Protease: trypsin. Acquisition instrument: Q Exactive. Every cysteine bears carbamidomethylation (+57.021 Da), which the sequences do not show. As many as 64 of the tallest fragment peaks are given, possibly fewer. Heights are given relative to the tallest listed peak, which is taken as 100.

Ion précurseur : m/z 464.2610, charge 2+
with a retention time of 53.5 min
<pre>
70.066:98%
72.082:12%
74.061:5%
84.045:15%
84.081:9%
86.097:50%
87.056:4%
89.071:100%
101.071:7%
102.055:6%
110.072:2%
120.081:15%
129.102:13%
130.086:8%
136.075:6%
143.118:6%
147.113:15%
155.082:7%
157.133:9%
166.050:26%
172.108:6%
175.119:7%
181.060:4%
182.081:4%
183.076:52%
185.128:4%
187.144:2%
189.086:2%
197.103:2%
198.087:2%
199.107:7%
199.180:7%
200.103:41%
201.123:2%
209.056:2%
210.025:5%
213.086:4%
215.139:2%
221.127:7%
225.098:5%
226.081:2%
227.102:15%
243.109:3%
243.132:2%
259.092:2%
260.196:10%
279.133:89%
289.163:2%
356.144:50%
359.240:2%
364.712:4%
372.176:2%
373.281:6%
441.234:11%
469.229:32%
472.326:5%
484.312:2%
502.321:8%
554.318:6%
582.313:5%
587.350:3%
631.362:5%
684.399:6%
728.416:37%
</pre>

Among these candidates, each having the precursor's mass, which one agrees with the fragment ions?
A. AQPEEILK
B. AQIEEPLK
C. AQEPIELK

Best fit: A

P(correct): 0.99
Assigned peaks: imm P (70.07), imm E-H2O (84.05), imm K-NH3 (84.08), imm L/I (86.10), imm Q (101.07), imm E (102.06), y1-H2O (129.10), y1-NH3 (130.09), y1 (147.11), a2 (172.11), b2-NH3 (183.08), b2 (200.10), y2 (260.20), int(PEE) (356.14), y6++ (364.71), int(EEI) (372.18), y3 (373.28), int(PEEI) (469.23), y4-H2O (484.31), y4 (502.32), int(PEEIL) (582.31), y5 (631.36), y6 (728.42)